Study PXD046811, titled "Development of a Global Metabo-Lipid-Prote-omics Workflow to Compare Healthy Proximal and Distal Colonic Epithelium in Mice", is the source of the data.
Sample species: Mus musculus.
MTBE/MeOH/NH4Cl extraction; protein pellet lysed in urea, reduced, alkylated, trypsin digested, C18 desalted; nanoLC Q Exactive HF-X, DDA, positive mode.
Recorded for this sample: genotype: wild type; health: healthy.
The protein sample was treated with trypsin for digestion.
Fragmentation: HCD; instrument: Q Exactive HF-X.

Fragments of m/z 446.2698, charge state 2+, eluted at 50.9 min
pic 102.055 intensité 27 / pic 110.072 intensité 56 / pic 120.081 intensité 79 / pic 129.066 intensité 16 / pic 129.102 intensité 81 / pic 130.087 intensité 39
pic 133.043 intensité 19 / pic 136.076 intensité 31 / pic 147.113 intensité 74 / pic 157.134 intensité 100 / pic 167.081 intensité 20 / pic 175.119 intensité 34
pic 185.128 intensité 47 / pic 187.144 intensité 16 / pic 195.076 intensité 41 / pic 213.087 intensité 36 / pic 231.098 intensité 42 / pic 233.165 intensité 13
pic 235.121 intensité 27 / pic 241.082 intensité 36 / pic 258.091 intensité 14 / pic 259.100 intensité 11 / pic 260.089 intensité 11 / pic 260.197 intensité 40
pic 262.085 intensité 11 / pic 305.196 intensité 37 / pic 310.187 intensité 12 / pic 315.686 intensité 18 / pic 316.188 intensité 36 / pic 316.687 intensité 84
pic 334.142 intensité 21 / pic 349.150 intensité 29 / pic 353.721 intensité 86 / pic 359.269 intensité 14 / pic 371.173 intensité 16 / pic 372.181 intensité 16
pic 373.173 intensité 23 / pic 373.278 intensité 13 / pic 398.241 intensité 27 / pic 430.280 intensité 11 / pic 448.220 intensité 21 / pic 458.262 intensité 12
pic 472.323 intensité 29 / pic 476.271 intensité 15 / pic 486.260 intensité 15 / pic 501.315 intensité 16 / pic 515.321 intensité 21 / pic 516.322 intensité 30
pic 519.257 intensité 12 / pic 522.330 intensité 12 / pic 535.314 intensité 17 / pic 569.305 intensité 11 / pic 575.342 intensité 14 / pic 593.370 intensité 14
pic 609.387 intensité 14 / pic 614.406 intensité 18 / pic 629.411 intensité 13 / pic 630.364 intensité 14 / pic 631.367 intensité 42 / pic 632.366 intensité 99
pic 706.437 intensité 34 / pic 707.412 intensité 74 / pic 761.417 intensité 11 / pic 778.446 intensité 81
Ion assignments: y1 = 147.113 | y2 = 260.197 | y3 = 359.269 | y4 = 522.330 | y5 = 593.370 | y6 = 707.412 | y7 = 778.446 | b2 = 185.128 | y1-18 = 129.102 | y1-17 = 130.087 | y7-17 = 761.417 | a2 = 157.134 | internal NAY = 349.150 | internal NAYV = 448.220 | imm(Y) = 136.076
Best match: IANAYVIK
Match confidence: 99%
Elemental formula: C42H70N10O11
Precursor error: +2.8 ppm
Matched intensity: 33%
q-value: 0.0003
Source protein: Regulator of microtubule dynamics protein 1 (Rmdn1, Q9DCV4)
Protein's organism: Mus musculus
Measured neutral mass: 890.525 Da
Stretches of unproven order: none